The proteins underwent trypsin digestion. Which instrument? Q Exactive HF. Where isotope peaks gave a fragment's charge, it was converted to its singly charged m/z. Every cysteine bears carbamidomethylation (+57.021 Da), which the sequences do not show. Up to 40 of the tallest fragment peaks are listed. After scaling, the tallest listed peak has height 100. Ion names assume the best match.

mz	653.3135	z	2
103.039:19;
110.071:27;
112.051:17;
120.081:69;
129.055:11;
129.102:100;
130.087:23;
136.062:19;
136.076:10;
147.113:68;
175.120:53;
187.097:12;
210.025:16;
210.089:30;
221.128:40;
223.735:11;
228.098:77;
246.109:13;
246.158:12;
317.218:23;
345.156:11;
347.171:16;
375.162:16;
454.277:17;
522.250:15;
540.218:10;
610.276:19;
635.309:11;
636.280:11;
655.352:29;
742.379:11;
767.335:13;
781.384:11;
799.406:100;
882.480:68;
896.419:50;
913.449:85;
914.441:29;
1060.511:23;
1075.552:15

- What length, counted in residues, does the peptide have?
  The peptide is 13 residues long.

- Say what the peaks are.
  147.11 (y1) | 317.22 (y3) | 454.28 (y4) | 655.35 (y6) | 742.38 (y7) | 799.41 (y8) | 913.45 (y9) | 1060.51 (y10) | 246.11 (b3) | 129.10 (y1-H2O) | 130.09 (y1-NH3) | 896.42 (y9-NH3) | 522.25 (y10-NH3^2+) | 228.10 (b3-H2O) | 375.16 (b4-H2O) | 110.07 (imm. H) | 120.08 (imm. F)

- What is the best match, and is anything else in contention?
  GSTFNGSSNHGIK
Estimated confidence: confident, 99%

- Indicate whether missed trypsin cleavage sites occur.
  It has none.

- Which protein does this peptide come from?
  tRNA (guanine(10)-N(2))-methyltransferase (TRM11, Q12463, Saccharomyces cerevisiae), residues 406 to 418.